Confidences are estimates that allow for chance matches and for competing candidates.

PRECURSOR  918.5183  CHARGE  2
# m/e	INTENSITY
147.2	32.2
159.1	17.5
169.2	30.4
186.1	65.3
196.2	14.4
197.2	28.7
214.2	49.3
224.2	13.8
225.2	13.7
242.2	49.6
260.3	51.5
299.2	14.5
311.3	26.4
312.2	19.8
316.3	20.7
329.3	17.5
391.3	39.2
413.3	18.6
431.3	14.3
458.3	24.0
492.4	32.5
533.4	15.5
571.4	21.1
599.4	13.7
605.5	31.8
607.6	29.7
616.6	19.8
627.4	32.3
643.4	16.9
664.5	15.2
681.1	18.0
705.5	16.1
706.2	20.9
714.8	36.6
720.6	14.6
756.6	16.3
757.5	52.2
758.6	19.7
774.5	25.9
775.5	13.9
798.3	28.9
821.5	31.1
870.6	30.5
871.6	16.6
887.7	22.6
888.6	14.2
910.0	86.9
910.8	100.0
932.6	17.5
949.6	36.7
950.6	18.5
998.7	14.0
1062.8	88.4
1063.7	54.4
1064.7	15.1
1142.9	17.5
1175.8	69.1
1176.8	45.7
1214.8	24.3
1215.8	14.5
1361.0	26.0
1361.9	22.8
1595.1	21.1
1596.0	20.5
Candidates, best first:
  QLSFK[+57.0215]IIQTDLTMLK | probable
Theoretical neutral mass: 1835.0227 Da; Mass error: -0.3 ppm; Intensity explained: 68%; Backbone bonds with an ion: 13 of 14; Source protein: Serine/threonine-protein kinase tousled-like 1 (TLK1, Q9UKI8); Location: 206-220; Taxon: Homo sapiens; Precursor neutral mass: 1835.022 Da; Order not shown by the fragments: Q1-L2
Annotated peaks: 147.2 -> y1, 214.2 -> a2, 224.2 -> b2-H2O, 242.2 -> b2, 260.3 -> y2, 311.3 -> b3-H2O, 329.3 -> b3, 391.3 -> y3, 458.3 -> b4-H2O, 492.4 -> y4, 605.5 -> y5, 616.6 -> b10²⁺, 643.4 -> b5-H2O, 681.1 -> y11²⁺, 720.6 -> y6, 756.6 -> b6-H2O, 757.5 -> b6-NH3, 758.6 -> b6-NH3 M+1, 774.5 -> b6, 775.5 -> b6 M+1, 798.3 -> y13²⁺, 821.5 -> y7, 870.6 -> b7-NH3, 871.6 -> b7-NH3 M+1, 887.7 -> b7, 888.6 -> b7 M+1, 910.0 -> parent-H2O²⁺, 932.6 -> y8-NH3, 949.6 -> y8, 950.6 -> y8 M+1, 998.7 -> b8-NH3, 1062.8 -> y9, 1063.7 -> y9 M+1, 1175.8 -> y10, 1176.8 -> y10 M+1, 1214.8 -> b10-NH3, 1215.8 -> b10-NH3 M+1, 1361.0 -> y11, 1361.9 -> y11 M+1, 1595.1 -> y13, 1596.0 -> y13 M+1

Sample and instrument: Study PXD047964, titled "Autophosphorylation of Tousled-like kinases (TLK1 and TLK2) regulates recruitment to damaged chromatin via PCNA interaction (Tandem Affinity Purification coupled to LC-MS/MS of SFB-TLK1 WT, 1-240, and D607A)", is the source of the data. Source species: Homo sapiens. Recorded for this sample: strain: HEK293T; material: cells; treatment: tandem affinity purification with SFB-TLK1 bait; extract: streptavidin and S-protein affinity purified complexes. Proteolytic enzyme: trypsin. The spectra were recorded on Orbitrap Fusion Lumos. Fragment tolerance: 0.5 m/z.